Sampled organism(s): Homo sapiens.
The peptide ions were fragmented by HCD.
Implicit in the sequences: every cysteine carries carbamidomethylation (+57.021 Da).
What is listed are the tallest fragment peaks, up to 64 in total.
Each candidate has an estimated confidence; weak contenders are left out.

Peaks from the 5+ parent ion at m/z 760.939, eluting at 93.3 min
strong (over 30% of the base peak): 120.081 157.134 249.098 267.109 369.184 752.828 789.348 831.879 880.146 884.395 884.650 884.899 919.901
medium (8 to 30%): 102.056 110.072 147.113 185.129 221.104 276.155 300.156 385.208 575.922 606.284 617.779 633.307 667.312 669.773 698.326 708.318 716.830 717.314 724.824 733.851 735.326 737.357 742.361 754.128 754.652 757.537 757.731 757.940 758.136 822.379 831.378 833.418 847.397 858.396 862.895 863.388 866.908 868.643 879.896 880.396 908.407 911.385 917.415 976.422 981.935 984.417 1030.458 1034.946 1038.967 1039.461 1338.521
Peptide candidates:
1. EHPGGEEVLREQAGGDATENFEDVGHSTDAREM(ox)SK - very likely
Modifications: oxidation on M33 | Monoisotopic mass: 3799.6616 Da | Matched intensity: 53% | Bonds covered: 13 of 34 | Protein: Cytochrome b5 (CYB5A, P00167) | Position in protein: 43-77 | Protein's organism: Homo sapiens | Residues whose order the peaks leave open: E1-H2, P3-A13, G14-D16, G25-D29, A30-S34
Labelled peaks: 102.056 a(1), 110.072 immonium H, 120.081 immonium F, 147.113 y(1), 249.098 b(2)-18, 267.109 b(2), 369.184 y(6)^2, 617.779 y(11)^2, 667.312 y(12)^2, 708.318 b(13)-17^2, 716.830 b(13)^2, 724.824 y(13)^2, 737.357 y(6), 757.537 parent-17^5, 757.731 parent-17^5 iso1, 789.348 y(14)^2, 822.379 b(16)-18^2, 831.378 b(16)^2, 831.879 b(16)^2 iso1, 858.396 b(17)-17^2, 862.895 y(15)^2, 866.908 b(17)^2, 908.407 b(18)-18^2, 911.385 y(16)-17^2, 917.415 b(18)^2, 919.901 y(16)^2, 981.935 b(19)^2, 984.417 y(17)^2, 1030.458 b(20)-17^2, 1034.946 y(18)^2, 1038.967 b(20)^2, 1039.461 b(20)^2 iso1